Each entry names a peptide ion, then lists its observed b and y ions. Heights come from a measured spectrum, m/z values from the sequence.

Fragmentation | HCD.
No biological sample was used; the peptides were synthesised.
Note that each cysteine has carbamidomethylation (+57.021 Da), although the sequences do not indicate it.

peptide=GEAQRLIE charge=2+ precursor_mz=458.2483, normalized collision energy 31
148.060(38) <y1> | 187.071(41) <b2> | 258.108(5) <b3> | 261.145(11) <y2> | 271.638(5) <b5^2> |
328.180(8) <b6^2> | 530.330(20) <y4> | 542.268(34) <b5> | 655.352(43) <b6> | 658.388(30) <y5> |
729.425(100) <y6> | 768.436(18) <b7>

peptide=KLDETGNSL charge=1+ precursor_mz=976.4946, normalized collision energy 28
242.186(7) <b2> | 333.177(7) <y3> | 357.213(34) <b3> | 486.256(49) <b4> | 491.246(12) <y5> |
587.304(60) <b5> | 620.289(24) <y6> | 644.325(50) <b6> | 735.316(18) <y7> | 758.368(88) <b7> |
845.400(100) <b8> | 848.400(18) <y8>

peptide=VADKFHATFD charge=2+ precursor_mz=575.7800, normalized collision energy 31
134.045(8) <y1> | 171.113(64) <b2> | 281.113(100) <y2> | 286.140(15) <b3> | 349.685(15) <b6^2> |
382.161(11) <y3> | 385.203(28) <b7^2> | 414.235(10) <b4> | 433.214(11) <y7^2> | 435.727(78) <b8^2> |
453.198(10) <y4> | 490.727(36) <y8^2> | 509.261(33) <b9^2> | 526.246(66) <y9^2> | 561.303(15) <b5> |
590.257(23) <y5> | 698.362(27) <b6> | 737.325(15) <y6> | 769.399(34) <b7> | 865.420(13) <y7> |
870.447(32) <b8> | 980.447(46) <y8> | 1051.484(34) <y9>

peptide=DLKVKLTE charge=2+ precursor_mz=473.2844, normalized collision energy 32
148.060(62) <y1> | 229.118(32) <b2> | 249.108(72) <y2> | 349.234(3) <b6^2> | 357.213(13) <b3> |
359.229(52) <y6^2> | 362.192(10) <y3> | 399.758(14) <b7^2> | 415.771(58) <y7^2> | 456.282(35) <b4> |
490.287(44) <y4> | 584.377(8) <b5> | 589.356(100) <y5> | 697.461(14) <b6> | 717.451(99) <y6> |
798.508(8) <b7>

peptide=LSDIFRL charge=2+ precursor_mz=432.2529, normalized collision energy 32
132.102(3) <y1> | 201.123(14) <b2> | 288.203(3) <y2> | 316.150(9) <b3> | 435.271(26) <y3> |
548.355(39) <y4> | 663.382(62) <y5> | 732.404(7) <b6> | 750.414(100) <y6>

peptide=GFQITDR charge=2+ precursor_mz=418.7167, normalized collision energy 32
175.119(55) <y1> | 205.097(28) <b2> | 290.146(15) <y2> | 333.156(11) <b3> | 391.194(78) <y3> |
504.278(100) <y4> | 632.336(84) <y5>

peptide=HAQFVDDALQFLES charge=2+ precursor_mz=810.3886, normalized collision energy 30
106.050(3) <y1> | 209.103(6) <b2> | 235.092(14) <y2> | 337.162(6) <b3> | 348.177(8) <y3> |
407.180(9) <b7^2> | 442.698(44) <b8^2> | 484.230(8) <b4> | 495.245(6) <y4> | 499.241(55) <b9^2> |
563.270(13) <b10^2> | 583.299(16) <b5> | 623.304(4) <y5> | 636.804(29) <b11^2> | 693.346(2) <b12^2> |
698.326(8) <b6> | 813.353(20) <b7> | 884.390(100) <b8> | 997.474(51) <b9> | 1125.532(73) <b10> |
1272.601(32) <b11> | 1385.685(7) <b12>

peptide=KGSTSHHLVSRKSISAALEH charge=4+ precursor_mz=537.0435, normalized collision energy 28
156.077(100) <y1> | 285.119(7) <y2> | 368.180(27) <b7^2> | 424.722(13) <b8^2> | 516.627(67) <y14^3> |
583.324(13) <b17^3> | 598.294(33) <b6> | 621.018(13) <b18^3> | 649.365(33) <y12^2> | 654.017(13) <y18^3> |
664.032(20) <b19^3> | 673.024(87) <y19^3> | 705.907(40) <y13^2>